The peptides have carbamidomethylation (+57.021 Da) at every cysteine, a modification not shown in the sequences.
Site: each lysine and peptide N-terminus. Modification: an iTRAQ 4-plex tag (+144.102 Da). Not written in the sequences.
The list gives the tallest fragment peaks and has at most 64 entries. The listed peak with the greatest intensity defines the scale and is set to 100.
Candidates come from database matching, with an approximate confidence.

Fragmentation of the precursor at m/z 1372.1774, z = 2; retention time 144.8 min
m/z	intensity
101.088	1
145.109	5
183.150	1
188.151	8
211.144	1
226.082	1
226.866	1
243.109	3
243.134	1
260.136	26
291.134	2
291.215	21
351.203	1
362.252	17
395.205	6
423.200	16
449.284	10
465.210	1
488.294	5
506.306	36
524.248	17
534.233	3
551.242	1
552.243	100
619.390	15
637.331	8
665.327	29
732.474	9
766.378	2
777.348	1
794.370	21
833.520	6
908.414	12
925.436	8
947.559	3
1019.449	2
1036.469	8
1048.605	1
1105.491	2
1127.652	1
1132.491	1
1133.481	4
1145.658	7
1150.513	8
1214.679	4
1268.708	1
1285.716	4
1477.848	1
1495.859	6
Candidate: DYEIENQNPLAS(ph)PTNTLLGSAK, very high, 99%
Mods: phosphorylation on S12; Chemical formula: C110[13C]6H188N29[15N]2O43P
Fragment assignments:
145.109 → intact tag
183.150 → internal-PL-CO
211.144 → internal-PL
243.109 → internal-NQ
243.134 → internal-EI
260.136 → b1
291.215 → y1
362.252 → y2
395.205 → a2
423.200 → b2
449.284 → y3
488.294 → y4-H2O
506.306 → y4
524.248 → a3
534.233 → b3-H2O
552.243 → b3
619.390 → y5
637.331 → a4
665.327 → b4
732.474 → y6
766.378 → a5
794.370 → b5
833.520 → y7
908.414 → b6
947.559 → y8
1019.449 → b7-NH3
1036.469 → b7
1048.605 → y9
1127.652 → y10-H2O
1133.481 → b8-NH3
1145.658 → y10
1150.513 → b8
1214.679 → y11-H3PO4
1285.716 → y12-H3PO4
1495.859 → y14-H3PO4

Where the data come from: Sampled organism(s): Mus musculus. Digestion: trypsin. Instrument | Q Exactive.